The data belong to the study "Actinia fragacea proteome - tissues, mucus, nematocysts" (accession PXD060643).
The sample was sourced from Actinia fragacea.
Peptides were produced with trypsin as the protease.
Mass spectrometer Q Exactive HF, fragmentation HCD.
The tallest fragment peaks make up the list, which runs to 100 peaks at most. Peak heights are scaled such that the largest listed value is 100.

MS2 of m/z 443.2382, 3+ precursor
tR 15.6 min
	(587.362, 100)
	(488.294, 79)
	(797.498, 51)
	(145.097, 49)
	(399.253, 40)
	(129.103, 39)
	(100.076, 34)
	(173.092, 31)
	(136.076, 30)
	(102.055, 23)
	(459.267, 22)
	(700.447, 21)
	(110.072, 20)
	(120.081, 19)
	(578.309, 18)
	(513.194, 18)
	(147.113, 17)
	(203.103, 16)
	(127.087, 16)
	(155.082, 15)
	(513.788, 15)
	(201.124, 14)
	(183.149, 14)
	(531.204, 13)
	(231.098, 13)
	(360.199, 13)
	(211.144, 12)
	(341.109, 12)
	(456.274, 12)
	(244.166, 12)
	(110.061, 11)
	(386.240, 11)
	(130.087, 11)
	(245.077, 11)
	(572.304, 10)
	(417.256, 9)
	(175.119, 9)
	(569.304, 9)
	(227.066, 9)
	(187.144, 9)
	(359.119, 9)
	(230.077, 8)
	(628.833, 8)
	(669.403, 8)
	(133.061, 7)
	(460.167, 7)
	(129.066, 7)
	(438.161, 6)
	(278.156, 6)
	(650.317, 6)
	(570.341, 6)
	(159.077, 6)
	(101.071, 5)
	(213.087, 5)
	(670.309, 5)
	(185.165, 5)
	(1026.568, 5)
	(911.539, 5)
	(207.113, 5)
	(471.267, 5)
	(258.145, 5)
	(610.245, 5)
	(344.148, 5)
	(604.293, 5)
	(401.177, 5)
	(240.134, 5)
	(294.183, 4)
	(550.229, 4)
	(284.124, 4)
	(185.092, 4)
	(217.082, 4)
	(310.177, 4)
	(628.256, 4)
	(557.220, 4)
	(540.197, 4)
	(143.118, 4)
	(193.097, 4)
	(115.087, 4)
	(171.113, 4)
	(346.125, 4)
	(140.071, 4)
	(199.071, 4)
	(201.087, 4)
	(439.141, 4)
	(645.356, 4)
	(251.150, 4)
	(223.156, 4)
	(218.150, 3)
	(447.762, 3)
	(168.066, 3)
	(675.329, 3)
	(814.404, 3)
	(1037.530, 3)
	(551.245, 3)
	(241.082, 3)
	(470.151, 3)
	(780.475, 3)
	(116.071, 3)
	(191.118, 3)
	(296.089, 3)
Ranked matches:
#1 ATEDNPLVANRK: almost certain
Modified residues: none | Error: +2.7 ppm | Share of listed intensity explained: 64% | Backbone bonds with an ion: 10 of 11 | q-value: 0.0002 | Protein match: Histone-binding protein N1/N2-like isoform X1 (LOC116293519, A0A6P8HW04) | Location: 412-423 | Precursor neutral mass: 1326.693 Da
Marked peaks:
- immonium E, 102.055
- y1-18, 129.103
- y1-17, 130.087
- int. VA-28, 143.118
- a2, 145.097
- y1, 147.113
- b2-18, 155.082
- int. VA, 171.113
- b2, 173.092
- int. PL-28, 183.149
- int. TE-28, 203.103
- int. PL, 211.144
- int. TE-18, 213.087
- int. ED-28, 217.082
- int. ED-18, 227.066
- int. DN, 230.077
- int. TE, 231.098
- int. ED, 245.077
- b3-18, 284.124
- y5^2, 294.183
- int. EDN-18, 341.109
- int. TED, 346.125
- int. EDN, 359.119
- y7^2, 399.253
- y3, 417.256
- y8-17^2, 447.762
- y8^2, 456.274
- int. TEDN, 460.167
- y4-17, 471.267
- y4, 488.294
- b5-18, 513.194
- y9^2, 513.788
- b5, 531.204
- y10-18^2, 569.304
- y10^2, 578.309
- y5, 587.362
- b6-18, 610.245
- b6, 628.256
- y11^2, 628.833
- y6, 700.447
- y7-17, 780.475
- y7, 797.498
- y8, 911.539
- y9, 1026.568